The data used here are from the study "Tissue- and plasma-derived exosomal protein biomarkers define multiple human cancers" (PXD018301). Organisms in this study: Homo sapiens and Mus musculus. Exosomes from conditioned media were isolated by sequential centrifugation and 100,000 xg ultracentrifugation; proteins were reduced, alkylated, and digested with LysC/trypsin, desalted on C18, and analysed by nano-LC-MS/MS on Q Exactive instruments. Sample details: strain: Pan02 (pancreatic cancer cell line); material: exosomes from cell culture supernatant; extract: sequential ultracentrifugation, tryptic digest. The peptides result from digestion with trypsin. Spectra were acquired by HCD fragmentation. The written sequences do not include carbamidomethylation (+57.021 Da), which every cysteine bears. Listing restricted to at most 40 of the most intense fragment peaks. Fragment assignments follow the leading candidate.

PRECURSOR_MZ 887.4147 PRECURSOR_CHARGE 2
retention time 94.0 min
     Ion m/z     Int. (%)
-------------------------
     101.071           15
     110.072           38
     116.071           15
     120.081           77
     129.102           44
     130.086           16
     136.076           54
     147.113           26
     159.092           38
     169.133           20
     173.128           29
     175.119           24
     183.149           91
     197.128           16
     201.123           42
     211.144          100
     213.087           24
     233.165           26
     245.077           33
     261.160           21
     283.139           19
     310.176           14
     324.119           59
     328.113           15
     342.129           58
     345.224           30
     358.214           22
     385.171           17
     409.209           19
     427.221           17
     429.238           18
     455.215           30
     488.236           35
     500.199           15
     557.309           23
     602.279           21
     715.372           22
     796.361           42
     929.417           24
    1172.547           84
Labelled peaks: Imm-F = 120.08, y1-H2O = 129.10, y1-NH3 = 130.09, Imm-Y = 136.08, y1 = 147.11, b2 = 245.08, y2 = 310.18, b3-H2O = 324.12, b3 = 342.13, int(PLF) = 358.21, int(PATD) = 385.17, a4 = 427.22, b4 = 455.22, int(PATDD) = 500.20, b5 = 602.28, y10 = 1172.55
Ranked matches: {"EDPLFPATDDSLYYK": "probable, 90%"}
Mods: none | Precursor mass error: +0.2 ppm | Matched intensity: 44% | Bond coverage: 6 of 14 | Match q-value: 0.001 | Precursor neutral mass: 1772.815 Da | Order not shown by the fragments: E1-D2, P6-Y13